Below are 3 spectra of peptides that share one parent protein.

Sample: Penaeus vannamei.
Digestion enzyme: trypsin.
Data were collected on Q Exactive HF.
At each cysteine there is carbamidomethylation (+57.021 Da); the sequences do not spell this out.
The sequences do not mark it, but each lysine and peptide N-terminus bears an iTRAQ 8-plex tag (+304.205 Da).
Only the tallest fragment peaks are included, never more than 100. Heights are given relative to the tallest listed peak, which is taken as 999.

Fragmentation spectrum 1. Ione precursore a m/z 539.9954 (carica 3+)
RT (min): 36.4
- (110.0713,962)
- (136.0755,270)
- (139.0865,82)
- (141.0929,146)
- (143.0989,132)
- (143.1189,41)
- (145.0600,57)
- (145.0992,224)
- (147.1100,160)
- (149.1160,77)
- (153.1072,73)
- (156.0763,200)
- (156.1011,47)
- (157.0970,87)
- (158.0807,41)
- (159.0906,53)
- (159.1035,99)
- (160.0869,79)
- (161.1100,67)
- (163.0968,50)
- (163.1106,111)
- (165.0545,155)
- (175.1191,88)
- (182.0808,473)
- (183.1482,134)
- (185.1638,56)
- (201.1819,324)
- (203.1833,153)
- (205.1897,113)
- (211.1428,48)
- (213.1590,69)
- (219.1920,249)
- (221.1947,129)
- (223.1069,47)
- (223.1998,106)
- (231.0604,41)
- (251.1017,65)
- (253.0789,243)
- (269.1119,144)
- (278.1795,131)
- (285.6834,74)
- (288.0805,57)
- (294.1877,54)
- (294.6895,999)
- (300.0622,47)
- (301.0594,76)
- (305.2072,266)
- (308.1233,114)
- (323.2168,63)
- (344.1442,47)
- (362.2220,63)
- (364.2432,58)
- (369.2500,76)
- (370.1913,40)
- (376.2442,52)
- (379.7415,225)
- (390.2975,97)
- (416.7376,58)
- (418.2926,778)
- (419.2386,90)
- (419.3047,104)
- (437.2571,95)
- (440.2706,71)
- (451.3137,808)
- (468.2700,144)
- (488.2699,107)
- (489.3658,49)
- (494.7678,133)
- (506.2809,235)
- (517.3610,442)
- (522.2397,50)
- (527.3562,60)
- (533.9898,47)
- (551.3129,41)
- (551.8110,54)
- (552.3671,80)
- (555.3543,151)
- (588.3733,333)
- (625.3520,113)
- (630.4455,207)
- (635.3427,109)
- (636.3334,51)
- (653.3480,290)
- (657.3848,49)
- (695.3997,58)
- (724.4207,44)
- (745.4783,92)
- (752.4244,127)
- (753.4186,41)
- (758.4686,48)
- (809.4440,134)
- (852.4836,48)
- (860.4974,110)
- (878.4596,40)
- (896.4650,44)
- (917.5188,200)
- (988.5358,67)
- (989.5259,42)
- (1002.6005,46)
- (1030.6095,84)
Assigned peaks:
ion	m/z
imm H	110.0713
VL-CO internal	185.1638
VL internal	213.1590
N(deam)D internal	231.0604
N(deam)DG internal	288.0805
y2^2	294.6895
LN(deam)D internal	344.1442
y4^2	379.7415
a1	390.2975
b1	418.2926
y5^2	437.2571
y1	451.3137
a2	489.3658
y6^2	494.7678
b2	517.3610
parent-H2O^3	533.9898
y7^2	551.3129
y7^2 M+1	551.8110
y2	588.3733
b3	630.4455
b4	745.4783
y4	758.4686
b5	860.4974
b6	917.5188
y6	988.5358
a7	1002.6005
b7	1030.6095
Call: LVLN(deam)DGIHK
Probability: 0.99

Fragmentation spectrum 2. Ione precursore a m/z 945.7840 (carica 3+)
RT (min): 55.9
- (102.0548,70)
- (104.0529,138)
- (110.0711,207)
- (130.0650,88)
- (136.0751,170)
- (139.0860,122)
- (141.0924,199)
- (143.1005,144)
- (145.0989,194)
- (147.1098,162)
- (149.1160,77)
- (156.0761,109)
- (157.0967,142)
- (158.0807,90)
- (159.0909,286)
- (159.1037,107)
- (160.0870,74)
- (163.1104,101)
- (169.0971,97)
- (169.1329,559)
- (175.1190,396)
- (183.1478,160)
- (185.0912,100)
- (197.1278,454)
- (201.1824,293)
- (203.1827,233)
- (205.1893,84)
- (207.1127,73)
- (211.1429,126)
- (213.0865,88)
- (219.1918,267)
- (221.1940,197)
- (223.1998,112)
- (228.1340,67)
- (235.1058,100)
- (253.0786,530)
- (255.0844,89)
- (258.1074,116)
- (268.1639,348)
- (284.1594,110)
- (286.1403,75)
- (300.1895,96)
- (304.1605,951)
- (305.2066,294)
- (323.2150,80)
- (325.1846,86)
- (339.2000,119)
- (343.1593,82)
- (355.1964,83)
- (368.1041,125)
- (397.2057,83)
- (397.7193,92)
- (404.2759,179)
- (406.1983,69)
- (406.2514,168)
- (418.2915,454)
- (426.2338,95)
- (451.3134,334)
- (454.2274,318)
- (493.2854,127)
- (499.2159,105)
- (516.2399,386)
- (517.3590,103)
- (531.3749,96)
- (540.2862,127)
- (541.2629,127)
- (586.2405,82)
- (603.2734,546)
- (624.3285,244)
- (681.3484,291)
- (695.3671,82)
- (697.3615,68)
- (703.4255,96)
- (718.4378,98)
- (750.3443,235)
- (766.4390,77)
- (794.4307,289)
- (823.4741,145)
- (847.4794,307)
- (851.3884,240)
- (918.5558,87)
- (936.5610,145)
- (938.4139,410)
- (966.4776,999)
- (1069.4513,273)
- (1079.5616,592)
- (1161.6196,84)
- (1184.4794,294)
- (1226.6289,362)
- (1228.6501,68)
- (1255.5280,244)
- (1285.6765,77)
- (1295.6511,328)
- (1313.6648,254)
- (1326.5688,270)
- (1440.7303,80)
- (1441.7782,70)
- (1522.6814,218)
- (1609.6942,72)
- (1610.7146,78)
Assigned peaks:
ion	m/z
imm E	102.0548
imm M	104.0529
SP-CO internal	157.0967
PV-CO internal	169.1329
y1	175.1190
SP internal	185.0912
PV internal	197.1278
FS-CO internal	207.1127
PD internal	213.0865
GIG internal	228.1340
FS internal	235.1058
AAD internal	258.1074
PVA internal	268.1639
SPV internal	284.1594
IGD internal	286.1403
y2	304.1605
PVAA internal	339.2000
GIGD internal	343.1593
SPVA internal	355.1964
b1	406.2514
PVAAD internal	454.2274
b2	493.2854
y4-NH3	499.2159
y4	516.2399
y5-NH3	586.2405
y5	603.2734
b3	624.3285
b4	681.3484
y6	750.3443
a5	766.4390
b5	794.4307
y7	851.3884
y8	938.4139
b7	966.4776
y9	1069.4513
b8	1079.5616
y10	1184.4794
b9	1226.6289
y11	1255.5280
b10-H2O	1295.6511
b10	1313.6648
y12	1326.5688
y14	1522.6814
y15	1609.6942
Call: TSMGIGDLFSPVAADMSTFSPDER
Probability: 0.99

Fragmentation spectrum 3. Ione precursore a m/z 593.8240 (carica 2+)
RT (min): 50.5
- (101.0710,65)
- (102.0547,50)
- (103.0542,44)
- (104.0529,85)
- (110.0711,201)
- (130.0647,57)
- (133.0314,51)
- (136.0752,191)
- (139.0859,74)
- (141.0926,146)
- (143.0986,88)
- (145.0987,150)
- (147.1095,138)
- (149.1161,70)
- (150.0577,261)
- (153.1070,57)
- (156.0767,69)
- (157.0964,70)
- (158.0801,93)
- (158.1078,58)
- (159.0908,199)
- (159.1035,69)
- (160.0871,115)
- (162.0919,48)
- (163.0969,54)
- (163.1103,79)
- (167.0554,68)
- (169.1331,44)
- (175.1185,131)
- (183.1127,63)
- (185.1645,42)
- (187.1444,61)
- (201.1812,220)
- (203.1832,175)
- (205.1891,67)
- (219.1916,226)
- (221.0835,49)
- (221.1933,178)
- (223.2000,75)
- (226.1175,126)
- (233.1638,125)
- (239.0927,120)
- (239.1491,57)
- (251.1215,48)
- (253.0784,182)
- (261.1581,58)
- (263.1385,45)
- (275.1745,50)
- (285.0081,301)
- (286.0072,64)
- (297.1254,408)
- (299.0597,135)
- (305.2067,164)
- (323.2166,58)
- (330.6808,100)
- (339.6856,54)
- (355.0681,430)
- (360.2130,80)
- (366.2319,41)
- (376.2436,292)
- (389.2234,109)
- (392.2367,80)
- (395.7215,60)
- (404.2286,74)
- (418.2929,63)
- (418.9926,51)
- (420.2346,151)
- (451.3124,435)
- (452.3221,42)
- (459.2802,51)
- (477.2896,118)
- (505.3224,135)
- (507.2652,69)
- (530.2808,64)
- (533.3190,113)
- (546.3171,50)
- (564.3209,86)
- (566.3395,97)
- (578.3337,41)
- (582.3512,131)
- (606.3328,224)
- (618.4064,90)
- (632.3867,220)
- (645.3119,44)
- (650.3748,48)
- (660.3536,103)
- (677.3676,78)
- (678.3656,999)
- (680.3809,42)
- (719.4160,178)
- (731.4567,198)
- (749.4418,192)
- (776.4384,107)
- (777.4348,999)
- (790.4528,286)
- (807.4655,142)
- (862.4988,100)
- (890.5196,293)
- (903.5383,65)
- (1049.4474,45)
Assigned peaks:
ion	m/z
imm M	104.0529
y1	150.0577
y2	297.1254
b1	376.2436
b2-H2O	459.2802
b2	477.2896
b3-H2O	546.3171
b3	564.3209
a4	650.3748
b4-H2O	660.3536
b4	678.3656
a5	749.4418
b5	777.4348
b6	890.5196
Call: ATSNVLFM
Probability: 0.99

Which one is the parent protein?
Putative serine proteinase inhibitor (C7M84_022165, A0A3R7QNE7).

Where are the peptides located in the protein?
TSMGIGDLFSPVAADMSTFSPDER (280-303), LVLNDGIHK (304-312), ATSNVLFM (356-363).

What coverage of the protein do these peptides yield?
41 of its 369 residues (11%).